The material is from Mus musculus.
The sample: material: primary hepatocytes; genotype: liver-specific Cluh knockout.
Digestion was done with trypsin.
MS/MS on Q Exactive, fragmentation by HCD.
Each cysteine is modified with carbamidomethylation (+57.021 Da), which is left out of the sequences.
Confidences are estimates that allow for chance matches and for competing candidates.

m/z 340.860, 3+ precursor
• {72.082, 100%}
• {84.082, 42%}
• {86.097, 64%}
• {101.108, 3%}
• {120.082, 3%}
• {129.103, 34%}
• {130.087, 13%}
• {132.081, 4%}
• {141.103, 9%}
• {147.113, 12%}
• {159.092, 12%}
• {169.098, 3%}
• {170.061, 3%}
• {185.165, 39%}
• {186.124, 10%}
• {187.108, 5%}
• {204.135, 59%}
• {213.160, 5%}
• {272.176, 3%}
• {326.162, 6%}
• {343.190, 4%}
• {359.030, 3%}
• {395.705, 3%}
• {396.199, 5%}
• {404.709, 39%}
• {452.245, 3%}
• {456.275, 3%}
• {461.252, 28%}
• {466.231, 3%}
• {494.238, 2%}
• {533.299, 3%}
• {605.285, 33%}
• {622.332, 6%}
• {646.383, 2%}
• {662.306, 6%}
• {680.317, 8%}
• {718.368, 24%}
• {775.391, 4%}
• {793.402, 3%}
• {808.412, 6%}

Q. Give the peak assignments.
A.
147.113,y1 +K
204.135,y2 +G
466.231,y4 +FD
622.332,y5 +R
808.412,y6 +W
404.709,y6++
461.252,y7++ +L
213.160,b2 +VL
129.103,y1-H2O
130.087,y1-NH3
186.124,y2-H2O
187.108,y2-NH3
395.705,y6-H2O++
396.199,y6-NH3++
452.245,y7-H2O++
185.165,a2
343.190,internal WR
456.275,internal LWR
605.285,internal WRFD
72.082,V immonium
84.082,K-NH3 immonium
86.097,L/I immonium
101.108,K immonium
120.082,F immonium
159.092,W immonium

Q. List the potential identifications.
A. VLWRFDGK
Match confidence: secure

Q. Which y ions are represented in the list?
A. y1, y2, y4, y5, y6 and y7.